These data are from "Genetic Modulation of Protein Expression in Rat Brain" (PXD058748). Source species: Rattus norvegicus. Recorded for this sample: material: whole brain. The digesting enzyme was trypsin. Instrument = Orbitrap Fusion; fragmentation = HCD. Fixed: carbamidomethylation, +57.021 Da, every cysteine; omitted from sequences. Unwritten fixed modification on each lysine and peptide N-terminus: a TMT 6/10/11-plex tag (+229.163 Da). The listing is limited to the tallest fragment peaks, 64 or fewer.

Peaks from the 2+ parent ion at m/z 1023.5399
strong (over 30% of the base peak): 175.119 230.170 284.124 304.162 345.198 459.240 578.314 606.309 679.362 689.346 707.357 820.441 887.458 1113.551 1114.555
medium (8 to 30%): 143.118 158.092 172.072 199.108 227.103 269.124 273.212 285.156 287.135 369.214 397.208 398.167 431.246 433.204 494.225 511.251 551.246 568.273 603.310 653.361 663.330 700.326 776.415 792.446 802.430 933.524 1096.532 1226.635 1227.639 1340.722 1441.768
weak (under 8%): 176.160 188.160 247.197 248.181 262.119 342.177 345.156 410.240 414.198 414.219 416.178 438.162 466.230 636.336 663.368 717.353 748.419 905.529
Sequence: DNFTLIPEGINGIEER - almost certain
PTMs: only the fixed ones
Theoretical neutral mass: 2045.0632 Da
Error: +1.0 ppm
Explained intensity: 83%
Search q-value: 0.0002
From protein: Dihydropyrimidinase-related protein 4 (Dpysl4, Q62951)
Organism: Rattus norvegicus
Peak identities: y1-NH3 at 158.092, internal NG at 172.072, y1 at 175.119, internal PE-CO at 199.108, internal PE at 227.103, tag ion at 230.170, internal NF at 262.119, internal PEG at 284.124, internal GIN at 285.156, y2-NH3 at 287.135, y2 at 304.162, internal GING at 342.177, b1 at 345.198, internal IPEG at 397.208, internal EGIN at 414.198, y3-NH3 at 416.178, a2 at 431.246, y3 at 433.204, b2 at 459.240, internal PEGIN at 511.251, internal PEGING at 568.273, a3 at 578.314, y5 at 603.310, b3 at 606.309, a4 at 679.362, b4-H2O at 689.346, y6-NH3 at 700.326, b4 at 707.357, y6 at 717.353, a5 at 792.446, b5-H2O at 802.430, b5 at 820.441, y8 at 887.458, a6 at 905.529, b6 at 933.524, y10-NH3 at 1096.532, y10 at 1113.551, y10 M+1 at 1114.555, y11 at 1226.635, y11 M+1 at 1227.639